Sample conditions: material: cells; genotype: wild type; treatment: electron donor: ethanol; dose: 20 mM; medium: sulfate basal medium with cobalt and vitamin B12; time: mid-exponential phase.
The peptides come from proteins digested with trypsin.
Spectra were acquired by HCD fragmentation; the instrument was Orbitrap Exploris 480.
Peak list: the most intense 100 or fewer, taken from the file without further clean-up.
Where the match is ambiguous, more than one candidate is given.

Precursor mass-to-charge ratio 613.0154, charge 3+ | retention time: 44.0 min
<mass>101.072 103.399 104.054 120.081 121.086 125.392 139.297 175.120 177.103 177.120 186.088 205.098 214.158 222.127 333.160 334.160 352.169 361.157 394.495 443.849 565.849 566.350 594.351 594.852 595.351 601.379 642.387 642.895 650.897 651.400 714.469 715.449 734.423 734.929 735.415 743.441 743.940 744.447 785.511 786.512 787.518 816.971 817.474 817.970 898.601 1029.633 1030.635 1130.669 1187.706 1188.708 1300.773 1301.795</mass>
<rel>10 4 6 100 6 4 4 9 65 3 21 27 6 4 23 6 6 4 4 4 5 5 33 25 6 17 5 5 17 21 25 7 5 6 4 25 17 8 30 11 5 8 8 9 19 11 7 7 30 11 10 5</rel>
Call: GFFGQIGTMLALNALKR
Certainty: 99%
Molecular formula: C84H137N23O21S
Matched intensity: 93%
Bonds covered: 11 of 16
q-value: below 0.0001
Protein: Phosphate acyltransferase (plsX, A0A4P6HY37)
Explained peaks: 175.120 y(1), 601.379 y(5), 714.469 y(6), 785.511 y(7), 898.601 y(8), 1029.633 y(9), 1130.669 y(10), 565.849 y(10)²⁺, 1187.706 y(11), 594.351 y(11)²⁺, 1300.773 y(12), 650.897 y(12)²⁺, 743.441 y(14)²⁺, 816.971 y(15)²⁺, 205.098 b(2), 352.169 b(3), 642.387 y(12)-NH3²⁺, 734.423 y(14)-H2O²⁺, 734.929 y(14)-NH3²⁺, 177.103 a(2), 186.088 GQ internal, 333.160 FGQ internal, 101.072 imm. Q, 104.054 imm. M, 120.081 imm. F, 121.086 imm. F M+1, 334.160 FGQ internal M+1, 566.350 y(10)²⁺ M+1, 594.852 y(11)²⁺ M+1, 595.351 y(11)²⁺ M+2, 642.895 y(12)-NH3²⁺ M+1, 651.400 y(12)²⁺ M+1, 743.940 y(14)²⁺ M+1, 744.447 y(14)²⁺ M+2, 786.512 y(7) M+1, 787.518 y(7) M+2, 817.474 y(15)²⁺ M+1, 817.970 y(15)²⁺ M+2, 1030.635 y(9) M+1, 1188.708 y(11) M+1